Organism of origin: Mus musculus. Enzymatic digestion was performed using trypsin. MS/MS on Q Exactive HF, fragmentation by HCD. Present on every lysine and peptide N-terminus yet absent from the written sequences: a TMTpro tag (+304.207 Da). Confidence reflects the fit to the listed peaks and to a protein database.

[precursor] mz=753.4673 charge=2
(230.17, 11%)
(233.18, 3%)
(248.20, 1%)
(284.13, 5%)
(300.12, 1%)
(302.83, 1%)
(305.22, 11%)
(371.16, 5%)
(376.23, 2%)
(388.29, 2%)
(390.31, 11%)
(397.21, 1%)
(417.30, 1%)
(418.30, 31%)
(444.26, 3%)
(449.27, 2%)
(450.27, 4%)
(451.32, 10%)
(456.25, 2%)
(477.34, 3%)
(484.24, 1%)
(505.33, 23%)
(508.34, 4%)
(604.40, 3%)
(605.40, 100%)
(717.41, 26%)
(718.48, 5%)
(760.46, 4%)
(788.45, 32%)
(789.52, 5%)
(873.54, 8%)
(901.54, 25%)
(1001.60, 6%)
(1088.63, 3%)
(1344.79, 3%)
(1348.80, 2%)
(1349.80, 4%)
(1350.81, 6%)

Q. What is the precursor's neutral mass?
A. M = (m/z − 1.00728) × 2 = 1504.920 Da.

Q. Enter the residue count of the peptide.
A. A total of 9 residues.

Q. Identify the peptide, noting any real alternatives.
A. LSPDAIPGK (0.99)

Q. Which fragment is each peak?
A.
- PDA internal, 284.13
- SPD internal, 300.12
- whole tag, 305.22
- SPDA internal, 371.16
- a1, 390.31
- PDAI internal, 397.21
- b1, 418.30
- y6-NH3++, 444.26
- y1, 451.32
- a2, 477.34
- b2, 505.33
- y2, 508.34
- y3, 605.40
- b4, 717.41
- y4, 718.48
- a5, 760.46
- b5, 788.45
- y5, 789.52
- a6, 873.54
- b6, 901.54
- y7, 1001.60
- y8, 1088.63

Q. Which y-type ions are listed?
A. y1, y2, y3, y4, y5, y7 and y8.

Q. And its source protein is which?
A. Fatty acid synthase (Fasn, P19096), residues 1576 to 1584.

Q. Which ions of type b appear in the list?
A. b1, b2, b4, b5 and b6.

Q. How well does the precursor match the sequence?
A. A theoretical m/z of 753.4628 puts the error at +6.0 ppm.